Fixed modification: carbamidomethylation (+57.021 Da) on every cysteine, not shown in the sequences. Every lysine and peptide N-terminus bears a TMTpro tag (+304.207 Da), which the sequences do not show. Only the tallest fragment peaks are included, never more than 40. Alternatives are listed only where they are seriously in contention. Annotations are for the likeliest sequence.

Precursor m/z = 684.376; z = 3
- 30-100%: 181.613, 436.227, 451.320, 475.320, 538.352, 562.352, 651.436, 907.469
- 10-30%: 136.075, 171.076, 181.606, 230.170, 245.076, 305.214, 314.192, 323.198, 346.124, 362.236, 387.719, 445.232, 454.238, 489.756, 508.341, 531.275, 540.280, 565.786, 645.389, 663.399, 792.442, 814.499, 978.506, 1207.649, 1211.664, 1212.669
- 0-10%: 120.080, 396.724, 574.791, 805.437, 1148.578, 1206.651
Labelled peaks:
| m/z | ion |
|---|---|
| 136.075 | Y immonium |
| 245.076 | internal-ED |
| 305.214 | cleaved tag |
| 346.124 | internal-TED |
| 362.236 | b1 |
| 451.320 | y1 |
| 475.320 | b2 |
| 538.352 | y2 |
| 562.352 | b3 |
| 645.389 | b4-H2O |
| 651.436 | y3 |
| 663.399 | b4 |
| 792.442 | b5 |
| 814.499 | y4 |
| 907.469 | b6 |
| 978.506 | b7 |
| 1148.578 | b9-H2O |
ID: GLSTEDATSAYISK [high]
Modified residues: only the fixed ones | Calculated mass: 2050.1079 Da | Bonds covered: 11 of 13 | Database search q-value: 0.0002 | Protein: Acyl-CoA-binding domain-containing protein 7 (ACBD7, Q8N6N7) | Residues: 65-78 | Neutral mass: 2050.106 Da

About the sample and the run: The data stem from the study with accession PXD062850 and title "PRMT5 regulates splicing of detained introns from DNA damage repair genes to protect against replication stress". The analysed material came from Homo sapiens. The sample: material: Merkel cell carcinoma cells. The proteins were cleaved with trypsin. Fragmentation by HCD; spectra measured on Orbitrap Eclipse.